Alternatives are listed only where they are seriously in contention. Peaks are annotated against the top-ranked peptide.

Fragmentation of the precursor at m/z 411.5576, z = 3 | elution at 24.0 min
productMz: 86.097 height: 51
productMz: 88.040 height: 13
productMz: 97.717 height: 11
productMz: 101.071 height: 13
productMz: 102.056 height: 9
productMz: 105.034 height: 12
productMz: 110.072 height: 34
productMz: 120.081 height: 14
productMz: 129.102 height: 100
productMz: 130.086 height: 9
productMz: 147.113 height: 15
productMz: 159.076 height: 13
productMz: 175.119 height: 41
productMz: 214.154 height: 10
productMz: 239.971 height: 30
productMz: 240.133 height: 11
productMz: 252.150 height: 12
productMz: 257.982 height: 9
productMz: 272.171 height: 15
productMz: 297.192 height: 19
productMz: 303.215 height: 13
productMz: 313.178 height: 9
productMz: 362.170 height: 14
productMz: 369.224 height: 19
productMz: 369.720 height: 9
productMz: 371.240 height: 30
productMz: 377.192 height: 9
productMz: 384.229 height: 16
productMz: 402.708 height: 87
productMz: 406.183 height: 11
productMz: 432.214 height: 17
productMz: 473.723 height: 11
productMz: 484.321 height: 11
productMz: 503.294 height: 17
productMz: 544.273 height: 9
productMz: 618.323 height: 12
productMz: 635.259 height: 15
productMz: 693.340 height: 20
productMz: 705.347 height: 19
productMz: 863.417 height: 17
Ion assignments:
* 175.119 = y1 +R
* 303.215 = y2 +K
* 503.294 = y4 +AE
* 252.150 = y4 2+
* 618.323 = y5 +D
* 705.347 = y6 +S
* 863.417 = y8 +SA
* 432.214 = y8 2+
* 544.273 = y10-NH3 2+
* 240.133 = b2-NH3
* 120.081 = b2-H2O 2+
* 86.097 = immonium L/I
* 88.040 = immonium D
* 101.071 = immonium Q
* 102.056 = immonium E
Plausible peptides:
  KQISASDAEKR, probability 99%
Precursor error: -0.9 ppm; Bond coverage: 6 of 10; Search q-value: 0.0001

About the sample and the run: In terms of species, the sample is from Drosophila melanogaster. The study maps in vivo protein partners of Dicer-2 in adult fruit flies by anti-GFP immunoprecipitation and mass spectrometry. Dicer-2 null flies complemented with wild-type, helicase-mutant or RNase III-mutant GFP::Dicer-2 were compared with control lines (wild-type and GFP-expressing) after mock (TRIS) or Drosophila C virus injection, in triplicate. Recorded for this sample: material: whole adult flies; extract: anti-GFP immunoprecipitate. Protease for the digest: trypsin. For these measurements the instrument was Q Exactive.